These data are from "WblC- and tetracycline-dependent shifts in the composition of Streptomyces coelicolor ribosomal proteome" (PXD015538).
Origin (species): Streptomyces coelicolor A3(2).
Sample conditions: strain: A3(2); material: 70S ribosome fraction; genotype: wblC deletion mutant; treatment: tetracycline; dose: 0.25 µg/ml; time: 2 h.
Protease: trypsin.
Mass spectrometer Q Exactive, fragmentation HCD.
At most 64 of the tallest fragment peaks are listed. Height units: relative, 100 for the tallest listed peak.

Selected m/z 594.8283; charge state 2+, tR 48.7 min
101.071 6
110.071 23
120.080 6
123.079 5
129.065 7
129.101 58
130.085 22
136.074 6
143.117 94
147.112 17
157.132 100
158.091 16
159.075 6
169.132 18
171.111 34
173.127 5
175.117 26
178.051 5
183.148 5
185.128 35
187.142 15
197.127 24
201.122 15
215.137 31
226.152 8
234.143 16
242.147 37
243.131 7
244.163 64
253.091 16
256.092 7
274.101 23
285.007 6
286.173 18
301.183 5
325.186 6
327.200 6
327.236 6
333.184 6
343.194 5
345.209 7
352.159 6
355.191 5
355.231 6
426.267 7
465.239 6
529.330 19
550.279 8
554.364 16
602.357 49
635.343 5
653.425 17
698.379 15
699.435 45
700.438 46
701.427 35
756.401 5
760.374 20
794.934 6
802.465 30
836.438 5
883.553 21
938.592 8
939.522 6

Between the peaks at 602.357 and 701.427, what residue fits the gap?
Measured gap 99.070 versus residue mass 99.068: a match to valine (V).

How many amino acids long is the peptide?
Peptide length = 12 residues.

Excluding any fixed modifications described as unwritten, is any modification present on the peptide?
No, none.

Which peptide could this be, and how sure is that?
GDTLTVGVISAR
ID confidence: 99%
Lower-ranked matches: none

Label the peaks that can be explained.
mz,ion
158.091,y(1)-NH3
175.117,y(1)
256.092,b(3)-H2O
274.101,b(3)
333.184,y(3)
602.357,y(6)
701.427,y(7)
802.465,y(8)

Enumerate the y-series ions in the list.
y1, y3, y6, y7 and y8.